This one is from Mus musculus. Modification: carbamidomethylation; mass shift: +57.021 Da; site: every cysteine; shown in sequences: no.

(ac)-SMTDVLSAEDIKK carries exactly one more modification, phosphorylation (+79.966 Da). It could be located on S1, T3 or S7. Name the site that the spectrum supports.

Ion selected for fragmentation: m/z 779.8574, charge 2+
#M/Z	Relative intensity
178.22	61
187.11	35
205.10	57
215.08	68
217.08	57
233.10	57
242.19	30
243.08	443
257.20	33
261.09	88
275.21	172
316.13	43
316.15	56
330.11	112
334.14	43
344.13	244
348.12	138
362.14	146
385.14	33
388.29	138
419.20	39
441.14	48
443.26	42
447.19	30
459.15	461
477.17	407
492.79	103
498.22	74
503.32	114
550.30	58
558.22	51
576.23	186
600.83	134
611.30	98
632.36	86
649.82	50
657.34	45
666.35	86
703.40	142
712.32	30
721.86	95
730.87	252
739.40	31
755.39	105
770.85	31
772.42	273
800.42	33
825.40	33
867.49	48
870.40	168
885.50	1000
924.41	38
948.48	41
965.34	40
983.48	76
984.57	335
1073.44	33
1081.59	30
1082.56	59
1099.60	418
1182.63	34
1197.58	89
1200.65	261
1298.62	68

It is S7, and not T3, that fits b4 at 477.17, b5 at 576.23 and y7 at 870.40. The site that agrees with b4 at 477.17, b5 at 576.23 and y7 at 870.40 is S7 and not S1. The modified residue is S7: (ac)-SMTDVLS(ph)AEDIKK.

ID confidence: 0.99
Ion assignments: 217.08 is internal-TD; 233.10 is a2; 242.19 is internal-IK; 243.08 is b2-H2O; 257.20 is y2-H2O; 261.09 is b2; 275.21 is y2; 316.15 is internal-TDV; 330.11 is internal-MTD-H2O; 334.14 is a3; 344.13 is b3-H2O; 348.12 is internal-MTD; 362.14 is b3; 388.29 is y3; 443.26 is y8-H3PO4++; 447.19 is internal-MTDV; 459.15 is b4-H2O; 477.17 is b4; 492.79 is y9-H3PO4++; 503.32 is y4; 550.30 is y10-H3PO4++; 558.22 is b5-H2O; 576.23 is b5; 600.83 is y11-H3PO4++; 632.36 is y5; 649.82 is y11++; 666.35 is y12-H3PO4++; 703.40 is y6; 730.87 is prec-H3PO4++; 770.85 is prec-H2O++; 772.42 is y7-H3PO4; 870.40 is y7; 885.50 is y8-H3PO4; 983.48 is y8; 984.57 is y9-H3PO4; 1073.44 is b10-H3PO4; 1082.56 is y9; 1099.60 is y10-H3PO4; 1197.58 is y10; 1200.65 is y11-H3PO4; 1298.62 is y11